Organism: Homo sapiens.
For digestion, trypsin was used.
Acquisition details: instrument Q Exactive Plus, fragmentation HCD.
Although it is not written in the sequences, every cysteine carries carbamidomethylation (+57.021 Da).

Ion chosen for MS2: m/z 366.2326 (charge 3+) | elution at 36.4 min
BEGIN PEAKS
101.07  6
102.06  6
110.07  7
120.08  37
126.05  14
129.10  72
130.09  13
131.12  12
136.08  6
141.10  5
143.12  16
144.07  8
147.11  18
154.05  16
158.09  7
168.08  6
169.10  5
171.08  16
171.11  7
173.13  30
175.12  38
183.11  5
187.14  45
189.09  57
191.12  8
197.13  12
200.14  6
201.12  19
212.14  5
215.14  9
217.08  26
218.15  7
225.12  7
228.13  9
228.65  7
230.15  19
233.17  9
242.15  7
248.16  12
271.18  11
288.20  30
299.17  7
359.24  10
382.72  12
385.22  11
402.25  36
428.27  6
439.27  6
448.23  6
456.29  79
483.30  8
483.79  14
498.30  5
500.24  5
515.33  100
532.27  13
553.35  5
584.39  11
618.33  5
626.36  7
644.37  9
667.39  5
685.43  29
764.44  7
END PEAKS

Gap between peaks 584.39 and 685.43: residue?
That is a gap of 101.04, so it matches threonine (T) (residue mass 101.05).

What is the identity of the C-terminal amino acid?
Arginine (R)

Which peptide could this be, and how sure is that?
IQGITKPAIR (0.99)

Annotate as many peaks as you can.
[(175.12, "y1"), (288.20, "y2"), (359.24, "y3"), (456.29, "y4"), (228.65, "y4++"), (584.39, "y5"), (685.43, "y6"), (428.27, "y8++"), (242.15, "b2"), (299.17, "b3"), (158.09, "y1-NH3"), (439.27, "y4-NH3"), (483.30, "y9-H2O++"), (483.79, "y9-NH3++"), (225.12, "b2-NH3"), (271.18, "a3"), (101.07, "immonium Q")]

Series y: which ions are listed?
y1, y2, y3, y4, y5, y6 and y8.

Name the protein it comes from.
Histone H4 (H4C1, P62805), residues 27 to 36.

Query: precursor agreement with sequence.
The m/z should be 366.2328 in theory, so the error is -0.4 ppm.